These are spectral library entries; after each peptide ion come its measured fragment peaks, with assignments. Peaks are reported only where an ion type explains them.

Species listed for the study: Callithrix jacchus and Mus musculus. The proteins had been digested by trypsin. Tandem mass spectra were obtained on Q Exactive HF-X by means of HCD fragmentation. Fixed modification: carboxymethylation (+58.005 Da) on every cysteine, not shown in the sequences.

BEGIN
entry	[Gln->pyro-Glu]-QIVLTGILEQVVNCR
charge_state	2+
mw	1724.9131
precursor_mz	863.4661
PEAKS
1018.496: I = 100 = y8
577.334: I = 73 = b6-H2O
1188.600: I = 70 = y10
905.412: I = 58 = y7
324.191: I = 57 = b3
450.175: I = 46 = y3
549.247: I = 40 = y4
175.118: I = 37 = y1
538.323: I = 35 = b5
776.367: I = 34 = y6
1289.648: I = 33 = y11
215.138: I = 31 = int LT
437.273: I = 27 = b4
648.310: I = 26 = y5
520.313: I = 25 = b5-H2O
336.133: I = 24 = y2
296.196: I = 21 = a3
243.132: I = 20 = int LE
409.279: I = 20 = a4
595.342: I = 20 = b6
1131.579: I = 18 = y9
213.159: I = 18 = int IV
371.192: I = 17 = int LEQ
708.434: I = 17 = b7
254.150: I = 13 = int LTG-H2O
272.161: I = 13 = int LTG
185.165: I = 13 = int IV-CO
197.129: I = 12 = a2
228.135: I = 11 = int QV
314.208: I = 10 = int VLT
143.118: I = 10 = int GI-CO
199.181: I = 9 = int IL-CO
227.176: I = 9 = int IL
171.113: I = 8 = int GI
385.243: I = 8 = int LTGI
187.144: I = 8 = int LT-CO
END
Match confidence: 99%

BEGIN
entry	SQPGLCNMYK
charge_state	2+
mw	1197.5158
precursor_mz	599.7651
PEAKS
86.097: I = 100 = immonium L/I
104.053: I = 81 = immonium M
216.098: I = 69 = b2
129.102: I = 60 = y1-H2O
983.432: I = 45 = y8
136.075: I = 42 = immonium Y
84.045: I = 37 = immonium Q-NH3
84.081: I = 37 = immonium K-NH3
147.113: I = 30 = y1
101.071: I = 28 = immonium Q
199.071: I = 23 = b2-NH3
492.219: I = 19 = y8++
886.375: I = 18 = y7
130.087: I = 17 = y1-NH3
310.175: I = 11 = y2
716.264: I = 9 = y5
198.087: I = 9 = b2-H2O
829.354: I = 8 = y6
END
Match confidence: 99%

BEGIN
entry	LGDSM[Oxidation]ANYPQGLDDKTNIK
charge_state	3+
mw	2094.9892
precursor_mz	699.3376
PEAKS
1228.649: I = 100 = y11
1003.541: I = 68 = y9
147.112: I = 51 = y1
833.437: I = 44 = y7
286.138: I = 41 = b3
614.824: I = 40 = y11++
171.112: I = 38 = b2
718.405: I = 27 = y6
868.337: I = 24 = b8
603.376: I = 21 = y5
260.197: I = 17 = y2
475.287: I = 16 = y4
946.502: I = 16 = y8
851.323: I = 15 = b8-NH3
283.139: I = 14 = int PQG
520.207: I = 14 = b5
355.161: I = 13 = b4-H2O
END
Match confidence: 99%